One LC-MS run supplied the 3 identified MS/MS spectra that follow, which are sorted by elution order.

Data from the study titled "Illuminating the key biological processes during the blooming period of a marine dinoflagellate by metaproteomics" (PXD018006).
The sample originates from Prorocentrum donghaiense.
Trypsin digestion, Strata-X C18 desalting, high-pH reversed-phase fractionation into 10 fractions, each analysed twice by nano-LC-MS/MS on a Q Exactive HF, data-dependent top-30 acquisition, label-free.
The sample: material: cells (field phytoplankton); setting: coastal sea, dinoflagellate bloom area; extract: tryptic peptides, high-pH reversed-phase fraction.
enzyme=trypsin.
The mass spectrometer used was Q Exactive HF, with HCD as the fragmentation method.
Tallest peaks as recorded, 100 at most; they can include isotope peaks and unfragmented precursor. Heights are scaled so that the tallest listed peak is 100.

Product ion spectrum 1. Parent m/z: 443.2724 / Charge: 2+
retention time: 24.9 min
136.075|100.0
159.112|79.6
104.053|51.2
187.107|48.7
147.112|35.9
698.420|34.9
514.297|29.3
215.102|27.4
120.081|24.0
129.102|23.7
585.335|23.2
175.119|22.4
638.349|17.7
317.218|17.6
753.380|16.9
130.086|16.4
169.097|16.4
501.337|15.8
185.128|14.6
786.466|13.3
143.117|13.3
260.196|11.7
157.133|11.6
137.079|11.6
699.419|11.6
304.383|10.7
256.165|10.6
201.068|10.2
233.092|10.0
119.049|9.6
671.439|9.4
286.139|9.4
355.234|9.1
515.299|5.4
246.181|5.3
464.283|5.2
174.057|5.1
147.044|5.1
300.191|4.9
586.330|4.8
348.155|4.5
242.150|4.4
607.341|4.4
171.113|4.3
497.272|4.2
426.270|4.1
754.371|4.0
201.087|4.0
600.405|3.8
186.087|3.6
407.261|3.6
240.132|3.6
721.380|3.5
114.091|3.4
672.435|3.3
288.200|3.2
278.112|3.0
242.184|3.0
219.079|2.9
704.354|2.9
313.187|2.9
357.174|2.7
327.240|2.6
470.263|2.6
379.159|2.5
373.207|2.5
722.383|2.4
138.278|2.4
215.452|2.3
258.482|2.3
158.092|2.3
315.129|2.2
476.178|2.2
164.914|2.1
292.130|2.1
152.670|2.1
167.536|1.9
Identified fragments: 187.107 [a2] | 147.112 [y1] | 215.102 [b2] | 129.102 [y1-H2O] | 317.218 [y3] | 130.086 [y1-NH3] | 501.337 [y5] | 786.466 [y8] | 256.165 [int(ALA)] | 671.439 [y7] | 286.139 [b3] | 355.234 [int(AVAL)] | 246.181 [y2] | 300.191 [y3-NH3] | 242.150 [int(AVA)] | 600.405 [y6] | 357.174 [int(DAVA)]
First choice: VDAVALAVK, probability 0.99
Explained intensity: 28% | Cleavages seen: 7 of 8

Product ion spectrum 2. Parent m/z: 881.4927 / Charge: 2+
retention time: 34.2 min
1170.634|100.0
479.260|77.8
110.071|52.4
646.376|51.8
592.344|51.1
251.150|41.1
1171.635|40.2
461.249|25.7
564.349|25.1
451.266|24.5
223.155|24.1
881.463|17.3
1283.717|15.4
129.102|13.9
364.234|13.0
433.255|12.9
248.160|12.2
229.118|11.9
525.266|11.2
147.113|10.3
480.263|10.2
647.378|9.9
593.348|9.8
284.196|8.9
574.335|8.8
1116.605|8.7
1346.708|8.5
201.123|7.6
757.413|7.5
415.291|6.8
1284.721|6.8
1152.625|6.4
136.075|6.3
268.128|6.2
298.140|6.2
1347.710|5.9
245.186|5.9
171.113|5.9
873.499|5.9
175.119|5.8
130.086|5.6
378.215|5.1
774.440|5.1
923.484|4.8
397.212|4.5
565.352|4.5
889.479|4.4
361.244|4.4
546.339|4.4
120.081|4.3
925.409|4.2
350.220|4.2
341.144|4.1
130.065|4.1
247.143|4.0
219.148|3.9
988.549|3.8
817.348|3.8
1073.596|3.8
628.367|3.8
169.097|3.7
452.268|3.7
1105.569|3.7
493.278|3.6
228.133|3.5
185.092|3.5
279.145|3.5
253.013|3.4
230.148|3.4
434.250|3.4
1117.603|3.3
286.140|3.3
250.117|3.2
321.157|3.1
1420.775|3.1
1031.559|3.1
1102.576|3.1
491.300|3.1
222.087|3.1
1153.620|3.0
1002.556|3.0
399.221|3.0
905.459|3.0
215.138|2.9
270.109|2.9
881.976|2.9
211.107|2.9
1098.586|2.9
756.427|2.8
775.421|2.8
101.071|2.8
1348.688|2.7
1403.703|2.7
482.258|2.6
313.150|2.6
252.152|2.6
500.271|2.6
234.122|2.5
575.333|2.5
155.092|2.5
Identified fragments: 1170.634 [y11] | 479.260 [b4] | 110.071 [H immonium] | 646.376 [y6] | 592.344 [b5] | 251.150 [int(LH)] | 1171.635 [y11 isotope] | 461.249 [b4-H2O] | 564.349 [a5] | 451.266 [a4] | 223.155 [int(LH-CO)] | 1283.717 [y12] | 129.102 [y1-H2O] | 364.234 [int(LHL)] | 248.160 [y2] | 229.118 [b2] | 525.266 [int(PAEVQ)] | 147.113 [y1] | 480.263 [b4 isotope] | 647.378 [y6 isotope] | 593.348 [b5 isotope] | 574.335 [b5-H2O] | 1116.605 [b10] | 201.123 [a2] | 757.413 [y7-NH3] | 1284.721 [y12 isotope] | 1152.625 [y11-H2O] | 268.128 [int(PST-H2O)] | 298.140 [int(PAE)] | 873.499 [y8] | 130.086 [y1-NH3] | 774.440 [y7] | 565.352 [a5 isotope] | 889.479 [b8] | 361.244 [y3] | 350.220 [int(VLH)] | 988.549 [b9] | 628.367 [y6-H2O] | 169.097 [int(PA)] | 452.268 [a4 isotope] | 228.133 [int(VQ)] | 185.092 [int(PS)] | 230.148 [y2-H2O] | 1117.603 [b10 isotope] | 286.140 [int(PST)] | 1420.775 [y13] | 1153.620 [y11-H2O isotope] | 399.221 [int(PSTL)] | 215.138 [int(TL)] | 211.107 [b2-H2O] | 1098.586 [b10-H2O] | 756.427 [y7-H2O] | 101.071 [Q immonium] | 313.150 [int(QPS)] | 252.152 [int(LH) isotope] | 500.271 [int(PSTLT)]
First choice: EVLHLPAEVQPSTLTK, probability 0.99
Explained intensity: 80% | Cleavages seen: 10 of 15

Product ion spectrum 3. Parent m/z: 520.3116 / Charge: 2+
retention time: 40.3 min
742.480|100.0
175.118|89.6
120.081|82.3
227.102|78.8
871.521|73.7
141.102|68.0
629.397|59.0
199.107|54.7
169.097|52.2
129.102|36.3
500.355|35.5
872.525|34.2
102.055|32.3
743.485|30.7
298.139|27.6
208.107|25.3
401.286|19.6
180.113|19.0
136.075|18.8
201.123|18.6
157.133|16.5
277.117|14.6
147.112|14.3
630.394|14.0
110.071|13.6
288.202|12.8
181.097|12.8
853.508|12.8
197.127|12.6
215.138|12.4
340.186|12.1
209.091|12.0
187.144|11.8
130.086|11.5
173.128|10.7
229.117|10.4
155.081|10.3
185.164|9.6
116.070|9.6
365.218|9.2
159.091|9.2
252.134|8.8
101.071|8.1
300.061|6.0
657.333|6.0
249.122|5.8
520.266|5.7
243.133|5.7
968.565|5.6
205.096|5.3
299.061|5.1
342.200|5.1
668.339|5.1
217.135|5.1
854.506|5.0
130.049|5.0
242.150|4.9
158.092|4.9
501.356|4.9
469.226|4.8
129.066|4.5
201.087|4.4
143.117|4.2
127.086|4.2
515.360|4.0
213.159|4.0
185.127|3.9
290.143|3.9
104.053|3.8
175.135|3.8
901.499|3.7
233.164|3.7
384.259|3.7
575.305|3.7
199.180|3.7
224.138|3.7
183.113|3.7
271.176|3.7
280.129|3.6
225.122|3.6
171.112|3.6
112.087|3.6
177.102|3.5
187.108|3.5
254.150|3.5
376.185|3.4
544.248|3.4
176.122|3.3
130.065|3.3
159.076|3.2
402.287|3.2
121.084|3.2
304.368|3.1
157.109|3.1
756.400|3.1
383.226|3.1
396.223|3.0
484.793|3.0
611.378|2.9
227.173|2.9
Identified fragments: 742.480 [y6] | 175.118 [y1] | 227.102 [int(PE)] | 871.521 [y7] | 141.102 [a2] | 629.397 [y5] | 199.107 [int(PE-CO)] | 169.097 [b2] | 500.355 [y4] | 872.525 [y7 isotope] | 102.055 [E immonium] | 743.485 [y6 isotope] | 298.139 [b3] | 401.286 [y3] | 201.123 [int(EV-CO)] | 288.202 [y2] | 853.508 [y7-H2O] | 215.138 [int(EL-CO)] | 340.186 [int(PEL)] | 209.091 [int(PE-H2O)] | 229.117 [int(EV)] | 185.164 [int(VL-CO)] | 243.133 [int(EL)] | 342.200 [int(LEV)] | 854.506 [y7-H2O isotope] | 158.092 [y1-NH3] | 501.356 [y4 isotope] | 469.226 [int(PELE)] | 213.159 [int(VL)] | 384.259 [y3-NH3] | 199.180 [int(LL-CO)] | 271.176 [y2-NH3] | 280.129 [b3-H2O] | 225.122 [int(EL-H2O)] | 112.087 [R-NH3 immonium] | 176.122 [y1 isotope] | 402.287 [y3 isotope] | 157.109 [y1-H2O] | 484.793 [y8^2] | 227.173 [int(LL)]
First choice: APELEVLLR, probability 0.99
Explained intensity: 64% | Cleavages seen: 8 of 8